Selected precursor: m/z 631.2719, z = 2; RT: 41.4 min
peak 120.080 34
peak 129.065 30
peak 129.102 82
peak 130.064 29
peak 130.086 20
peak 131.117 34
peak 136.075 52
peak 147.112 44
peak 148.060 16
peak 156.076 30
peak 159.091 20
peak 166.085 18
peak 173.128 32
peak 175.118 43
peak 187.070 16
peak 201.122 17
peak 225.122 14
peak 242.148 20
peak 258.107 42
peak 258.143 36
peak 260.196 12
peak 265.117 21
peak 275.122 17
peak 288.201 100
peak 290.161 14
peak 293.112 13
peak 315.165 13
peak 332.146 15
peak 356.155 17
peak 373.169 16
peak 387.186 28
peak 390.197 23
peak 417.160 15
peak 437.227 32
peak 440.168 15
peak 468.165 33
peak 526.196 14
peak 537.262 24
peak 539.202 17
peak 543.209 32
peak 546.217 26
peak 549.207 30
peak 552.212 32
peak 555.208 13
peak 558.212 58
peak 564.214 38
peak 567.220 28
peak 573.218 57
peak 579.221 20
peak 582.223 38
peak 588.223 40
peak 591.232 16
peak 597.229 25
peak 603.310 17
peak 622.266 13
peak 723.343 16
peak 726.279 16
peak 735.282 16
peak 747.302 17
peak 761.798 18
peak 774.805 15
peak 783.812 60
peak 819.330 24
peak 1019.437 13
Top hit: KDAEAWFNEK with an aluminium ion in place of three protons (+23.958 Da) (unlocalised)
Estimated confidence: high
Protein match: Keratin, type I cytoskeletal 10 (KRT10, P13645); Residues: 334-343; Species: Homo sapiens; Observed mass: 1260.529 Da
Fragment matches:
* 120.080 = imm(F)
* 129.102 = y(1)-H2O
* 130.086 = y(1)-NH3
* 147.112 = y(1)
* 159.091 = imm(W)
* 258.143 = y(2)-H2O
* 315.165 = b(3)
* 373.169 = y(3)-NH3
* 390.197 = y(3)
* 440.168 = a(4)
* 468.165 = b(4)
* 537.262 = y(4)
* 539.202 = b(5)
* 567.220 = y(9)^2+
* 622.266 = p-H2O^2+
* 723.343 = y(5)

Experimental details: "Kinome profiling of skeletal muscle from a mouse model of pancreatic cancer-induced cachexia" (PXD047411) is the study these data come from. Organism of origin: Mus musculus. Recorded for this sample: strain: C57BL/6J; material: quadriceps muscle; extract: multiplexed kinase inhibitor bead enrichment. The proteins were cleaved with trypsin. Fragmentation was carried out by HCD, with Q Exactive HF as the instrument.